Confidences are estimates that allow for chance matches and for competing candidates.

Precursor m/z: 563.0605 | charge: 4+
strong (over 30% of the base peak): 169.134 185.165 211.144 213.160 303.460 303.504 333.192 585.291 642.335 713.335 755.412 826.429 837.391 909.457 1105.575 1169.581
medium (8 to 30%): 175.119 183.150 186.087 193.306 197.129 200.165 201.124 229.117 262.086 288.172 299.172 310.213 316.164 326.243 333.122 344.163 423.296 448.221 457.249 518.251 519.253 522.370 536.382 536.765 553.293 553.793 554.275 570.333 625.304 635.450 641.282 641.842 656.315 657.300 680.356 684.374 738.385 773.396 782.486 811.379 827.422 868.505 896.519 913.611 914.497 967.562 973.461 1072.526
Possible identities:
1) IVLPLVM[+15.9949]NALPVM[+15.9949]LGHADWK 99%
Precursor error: +0.8 ppm
Cleavages seen: 17 of 19
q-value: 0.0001
Organism: Drosophila melanogaster
Measured neutral mass: 2248.213 Da
Matched peaks: 169.134 = int. PV-CO | 183.150 = int. LP-CO | 185.165 = a2 | 186.087 = int. NA | 197.129 = int. PV | 211.144 = int. LP | 213.160 = b2 | 262.086 = int. M[+15.9949]N | 299.172 = int. NAL | 310.213 = int. VLP | 316.164 = y2-NH3 | 326.243 = b3 | 333.122 = int. M[+15.9949]NA | 333.192 = y2 | 344.163 = int. PVM[+15.9949] | 423.296 = b4 | 448.221 = y3 | 457.249 = int. PLVM[+15.9949] | 519.253 = y4 | 536.382 = b5 | 536.765 = y9^2 | 553.293 = y10-CH4SO^2 | 553.793 = y10-CH4SO^2 iso1 | 585.291 = y10^2 | 635.450 = b6 | 641.842 = y11^2 | 656.315 = y5 | 713.335 = y6 | 782.486 = b7 | 826.429 = y7 | 896.519 = b8 | 909.457 = y8-CH4SO | 967.562 = b9 | 973.461 = y8 | 1072.526 = y9 | 1105.575 = y10-CH4SO | 1169.581 = y10

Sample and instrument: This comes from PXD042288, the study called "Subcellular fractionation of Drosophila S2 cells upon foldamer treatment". The origin of the sample is Drosophila melanogaster. Recorded for this sample: material: cultured cells; medium: Schneider's Drosophila medium; time: 48 h. Protein digestion was performed with trypsin. Instrument: Q Exactive HF, HCD.